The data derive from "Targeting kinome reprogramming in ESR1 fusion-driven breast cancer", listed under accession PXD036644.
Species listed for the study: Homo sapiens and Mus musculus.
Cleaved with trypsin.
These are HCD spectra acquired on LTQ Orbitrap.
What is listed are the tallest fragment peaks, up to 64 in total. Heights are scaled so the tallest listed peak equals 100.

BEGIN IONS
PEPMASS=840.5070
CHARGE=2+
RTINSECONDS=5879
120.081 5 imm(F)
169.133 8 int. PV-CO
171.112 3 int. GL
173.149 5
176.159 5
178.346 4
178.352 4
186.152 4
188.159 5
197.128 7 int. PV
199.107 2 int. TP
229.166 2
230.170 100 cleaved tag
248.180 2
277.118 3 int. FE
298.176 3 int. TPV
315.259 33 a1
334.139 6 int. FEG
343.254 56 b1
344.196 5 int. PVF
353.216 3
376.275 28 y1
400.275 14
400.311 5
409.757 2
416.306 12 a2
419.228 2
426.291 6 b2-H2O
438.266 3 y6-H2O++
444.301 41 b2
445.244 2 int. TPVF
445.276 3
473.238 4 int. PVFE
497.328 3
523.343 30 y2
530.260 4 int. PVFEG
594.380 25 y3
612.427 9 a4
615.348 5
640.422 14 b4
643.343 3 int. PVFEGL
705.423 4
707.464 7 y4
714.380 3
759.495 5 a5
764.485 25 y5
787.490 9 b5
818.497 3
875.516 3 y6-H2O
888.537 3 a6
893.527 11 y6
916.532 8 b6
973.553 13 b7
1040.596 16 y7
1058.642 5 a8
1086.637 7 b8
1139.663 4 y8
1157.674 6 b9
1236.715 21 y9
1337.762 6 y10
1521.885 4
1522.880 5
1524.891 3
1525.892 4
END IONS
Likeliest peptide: [TMT6plex]-LTPVFEGLAFK[TMT6plex], almost certain
Modified residues: a TMT 6/10/11-plex tag on the N-terminus and a TMT 6/10/11-plex tag on K11
Mass error: -4.1 ppm
Bonds covered: 10 of 10
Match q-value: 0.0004
Peptide ends: one end was not made by the enzyme
Residues whose order the peaks leave open: none